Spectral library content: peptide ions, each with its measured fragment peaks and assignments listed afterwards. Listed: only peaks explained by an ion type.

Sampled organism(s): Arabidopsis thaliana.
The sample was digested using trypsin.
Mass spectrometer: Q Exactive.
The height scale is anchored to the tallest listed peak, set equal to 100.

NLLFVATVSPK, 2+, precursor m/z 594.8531
84.081  18 Imm-K-NH3
86.097  97 Imm-L/I
87.056  3 a1
120.081  27 Imm-F
129.102  19 y1-H2O
130.086  7 y1-NH3
147.113  14 y1
187.107  2 internal-VS
200.139  100 a2
219.148  4 internal-FV-CO
226.154  5 y2-H2O
228.134  35 b2
233.165  5 internal-LF-CO
244.165  33 y2
247.144  5 internal-FV
261.159  5 internal-LF
323.208  3 b3-H2O
324.189  2 b3-NH3
331.198  32 y3
341.218  20 b3
419.231  1 internal-FVAT
430.263  2 y4
531.315  6 y5
602.349  16 y6
701.420  15 y7
848.486  20 y8
961.570  10 y9
Estimated confidence: 99%

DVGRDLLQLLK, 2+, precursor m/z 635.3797
101.071  42 Imm-Q
129.102  78 y1-H2O
130.086  60 y1-NH3
147.113  88 y1
187.108  38 a2
199.181  13 internal-LL-CO
201.123  29 internal-DL-CO
215.103  5 b2
227.175  5 internal-LL
229.119  2 internal-DL
242.151  5 internal-LQ
242.184  2 y2-H2O
260.197  40 y2
373.281  8 y3
385.216  3 b7^2+
449.244  13 b8^2+
543.252  8 b5
577.865  3 y10^2+
656.335  27 b6
741.428  8 a7
769.420  59 b7
869.486  12 a8
897.478  100 b8
982.571  42 a9
1010.566  54 b9
Estimated confidence: 99%

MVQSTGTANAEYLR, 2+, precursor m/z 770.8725
136.076  31 Imm-Y
175.119  41 y1
198.087  14 internal-QS-H2O
203.121  100 a2
216.098  4 internal-QS
228.135  7 internal-VQ
231.116  19 b2
359.174  12 b3
451.267  23 y3
580.312  7 y4
646.815  7 y12-H2O^2+
651.344  13 y5
765.390  26 y6
836.427  37 y7
937.488  37 y8
994.493  83 y9
1095.541  51 y10
1182.575  95 y11
1293.617  13 y12-NH3
1310.628  26 y12
Estimated confidence: 99%